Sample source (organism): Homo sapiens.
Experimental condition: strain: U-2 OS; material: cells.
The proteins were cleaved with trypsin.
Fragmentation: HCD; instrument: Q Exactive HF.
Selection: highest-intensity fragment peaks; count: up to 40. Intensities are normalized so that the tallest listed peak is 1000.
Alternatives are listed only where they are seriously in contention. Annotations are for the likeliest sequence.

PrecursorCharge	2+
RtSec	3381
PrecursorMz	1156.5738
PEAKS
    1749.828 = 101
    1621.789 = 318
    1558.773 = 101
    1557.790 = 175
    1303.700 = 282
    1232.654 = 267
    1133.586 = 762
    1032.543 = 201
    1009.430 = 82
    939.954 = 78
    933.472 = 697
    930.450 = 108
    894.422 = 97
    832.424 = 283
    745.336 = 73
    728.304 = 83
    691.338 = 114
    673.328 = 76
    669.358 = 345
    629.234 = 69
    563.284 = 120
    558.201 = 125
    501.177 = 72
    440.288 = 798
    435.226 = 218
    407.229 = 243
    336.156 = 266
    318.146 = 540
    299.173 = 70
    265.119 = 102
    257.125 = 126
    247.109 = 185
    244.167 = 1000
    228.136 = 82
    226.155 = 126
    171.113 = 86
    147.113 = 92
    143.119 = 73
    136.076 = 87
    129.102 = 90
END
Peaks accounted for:
129.102: y1-18
136.076: Imm-Y
143.119: internal AV-28
147.113: y1
171.113: internal AV
226.155: y2-18
228.136: internal VQ
244.167: y2
247.109: b2-18
257.125: internal QQ
265.119: b2
299.173: internal AVQ
318.146: b3-18
336.156: b3
407.229: a4
435.226: b4
440.288: y4
563.284: b5
669.358: y7
673.328: b6-18
691.338: b6
832.424: y8
930.450: y18-18^2+
933.472: y9
1032.543: y10
1133.586: y11
1232.654: y12
1303.700: y13
1557.790: y16-64
1621.789: y16
Candidate: YTAVQQGNM(ox)AVTVTYGGDPVPK - almost certain
Modified residues: oxidation on M9 | Precursor error: +7.6 ppm | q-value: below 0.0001 | Organism: Homo sapiens | Precursor neutral mass: 2311.133 Da